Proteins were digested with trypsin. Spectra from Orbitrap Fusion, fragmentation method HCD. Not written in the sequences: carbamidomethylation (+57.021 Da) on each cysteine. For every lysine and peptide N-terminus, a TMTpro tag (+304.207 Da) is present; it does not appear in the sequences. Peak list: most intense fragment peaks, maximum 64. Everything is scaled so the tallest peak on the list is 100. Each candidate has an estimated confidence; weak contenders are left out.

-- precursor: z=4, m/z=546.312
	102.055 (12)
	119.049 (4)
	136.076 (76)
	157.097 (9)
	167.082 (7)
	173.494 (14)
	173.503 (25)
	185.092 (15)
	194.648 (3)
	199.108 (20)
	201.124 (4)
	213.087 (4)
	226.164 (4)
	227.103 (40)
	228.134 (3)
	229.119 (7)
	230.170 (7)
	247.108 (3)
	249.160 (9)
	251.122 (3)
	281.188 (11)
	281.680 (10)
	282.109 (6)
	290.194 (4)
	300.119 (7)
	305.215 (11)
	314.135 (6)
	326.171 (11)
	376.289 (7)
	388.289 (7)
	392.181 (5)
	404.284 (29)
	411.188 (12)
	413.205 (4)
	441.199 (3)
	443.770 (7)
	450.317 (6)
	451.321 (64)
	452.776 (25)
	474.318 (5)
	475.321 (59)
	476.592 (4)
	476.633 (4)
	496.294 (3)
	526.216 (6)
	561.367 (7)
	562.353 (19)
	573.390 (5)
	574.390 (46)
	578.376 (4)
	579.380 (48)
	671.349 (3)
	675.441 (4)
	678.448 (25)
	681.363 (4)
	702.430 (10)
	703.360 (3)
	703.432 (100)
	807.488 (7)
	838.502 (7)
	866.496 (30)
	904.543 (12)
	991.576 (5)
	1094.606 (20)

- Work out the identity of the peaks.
  102.055	Imm-E
136.076	Imm-Y
157.097	PS-CO internal
167.082	PS-H2O internal
185.092	PS internal
199.108	PE-CO internal
201.124	VE-CO internal
213.087	DP internal
226.164	y1(2+)
227.103	PE internal
228.134	VQ internal
229.119	VE internal
281.680	y2-NH3(2+)
282.109	DPS-H2O internal
290.194	y2(2+)
300.119	DPS internal
305.215	cleaved tag
314.135	SPE internal
326.171	LDP internal
376.289	a1
392.181	VEY internal
404.284	b1
411.188	PSPE internal
413.205	LDPS internal
443.770	y5-H2O(2+)
451.321	y1
452.776	y5(2+)
475.321	b2
496.294	y6(2+)
561.367	y2-H2O
562.353	y2-NH3
574.390	b3
579.380	y2
675.441	a4
678.448	y3
703.432	b4
807.488	y4
838.502	a5
866.496	b5
904.543	y5
991.576	y6
1094.606	b7

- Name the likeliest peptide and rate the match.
  VAVEYLDPSPEVQK (99%)

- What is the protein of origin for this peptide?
  Mitotic checkpoint protein BUB3 (Bub3, Q9WVA3), residues 203 to 216.

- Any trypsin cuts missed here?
  It has none.